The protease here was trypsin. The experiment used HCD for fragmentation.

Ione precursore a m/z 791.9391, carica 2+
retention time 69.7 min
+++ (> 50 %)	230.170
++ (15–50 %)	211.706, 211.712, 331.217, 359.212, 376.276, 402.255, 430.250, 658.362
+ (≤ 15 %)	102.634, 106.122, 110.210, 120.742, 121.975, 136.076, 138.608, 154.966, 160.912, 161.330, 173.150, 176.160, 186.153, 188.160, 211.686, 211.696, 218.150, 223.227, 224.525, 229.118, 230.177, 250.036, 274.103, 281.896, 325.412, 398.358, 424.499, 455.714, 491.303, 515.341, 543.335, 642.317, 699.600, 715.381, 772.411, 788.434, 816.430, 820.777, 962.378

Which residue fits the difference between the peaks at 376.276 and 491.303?
The two peaks differ by 115.027; this matches aspartate (D), residue mass 115.027.

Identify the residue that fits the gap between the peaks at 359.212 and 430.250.
A difference of 71.038 is observed; it matches alanine (A), residue mass 71.037.

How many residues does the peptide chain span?
10 residues in total.

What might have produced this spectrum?
#1 [+229.1629]-EAIDGTYIDK[+229.1629] [0.99]

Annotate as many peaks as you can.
[(136.076, "immonium Y"), (230.170, "cleaved tag"), (274.103, "internal-DGT"), (331.217, "a_1"), (359.212, "b_1"), (376.276, "y_1"), (402.255, "a_2"), (430.250, "b_2"), (491.303, "y_2"), (515.341, "a_3"), (543.335, "b_3"), (658.362, "b_4"), (715.381, "b_5"), (788.434, "a_6"), (816.430, "b_6")]

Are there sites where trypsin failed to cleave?
None present.

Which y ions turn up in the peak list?
y1 and y2.

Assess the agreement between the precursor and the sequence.
Taking 791.9401 as the calculated m/z, the error equals -1.2 ppm.

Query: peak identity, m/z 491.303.
The m/z 491.303 peak is y_2, meaning the last 2 residues (DK), charge 1+.